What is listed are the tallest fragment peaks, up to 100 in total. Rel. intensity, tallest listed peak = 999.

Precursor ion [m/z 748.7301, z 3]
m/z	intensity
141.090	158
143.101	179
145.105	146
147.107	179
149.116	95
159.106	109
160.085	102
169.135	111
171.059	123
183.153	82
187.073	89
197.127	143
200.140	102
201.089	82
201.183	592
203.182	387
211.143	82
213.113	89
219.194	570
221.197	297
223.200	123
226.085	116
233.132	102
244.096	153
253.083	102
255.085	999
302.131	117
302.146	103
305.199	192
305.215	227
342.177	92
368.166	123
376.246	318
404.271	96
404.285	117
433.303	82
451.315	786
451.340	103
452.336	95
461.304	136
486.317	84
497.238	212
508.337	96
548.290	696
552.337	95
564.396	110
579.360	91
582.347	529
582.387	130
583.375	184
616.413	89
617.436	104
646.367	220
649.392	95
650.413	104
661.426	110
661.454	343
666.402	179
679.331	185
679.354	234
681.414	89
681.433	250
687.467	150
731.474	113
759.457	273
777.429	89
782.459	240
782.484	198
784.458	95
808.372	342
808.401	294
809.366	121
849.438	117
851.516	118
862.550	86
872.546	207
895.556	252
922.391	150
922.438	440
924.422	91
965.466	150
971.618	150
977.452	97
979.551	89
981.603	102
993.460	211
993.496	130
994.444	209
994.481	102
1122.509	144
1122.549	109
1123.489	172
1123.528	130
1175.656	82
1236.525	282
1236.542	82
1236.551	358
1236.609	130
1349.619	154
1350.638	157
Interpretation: (itraq8)-AGDMENAENILTVMK(itraq8) [almost certain, 99%]
Mods: an iTRAQ 8-plex tag on the N-terminus and an iTRAQ 8-plex tag on K15
Formula: C81[13C]14H162N24[15N]2O31S2
Intensity explained: 27%
Cleavages seen: 13 of 14
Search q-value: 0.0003
Protein match: Leucine-rich PPR motif-containing protein, mitochondrial (Lrpprc, Q6PB66)
Organism: Mus musculus
Precursor neutral mass: 2243.168 Da
Fragment matches:
376.246 → b1
433.303 → y1-H2O
451.315 → y1
548.290 → b3
582.347 → y2
679.331 → b4
681.433 → y3
782.484 → y4
808.372 → b5
895.556 → y5
922.438 → b6
965.466 → a7
993.460 → b7
1122.509 → b8
1236.551 → b9
1349.619 → b10

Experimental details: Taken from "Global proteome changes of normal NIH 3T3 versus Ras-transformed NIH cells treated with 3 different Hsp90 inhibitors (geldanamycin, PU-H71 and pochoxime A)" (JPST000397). Sample origin: Mus musculus. Proteolysis: trypsin. The instrument used was TripleTOF 5600.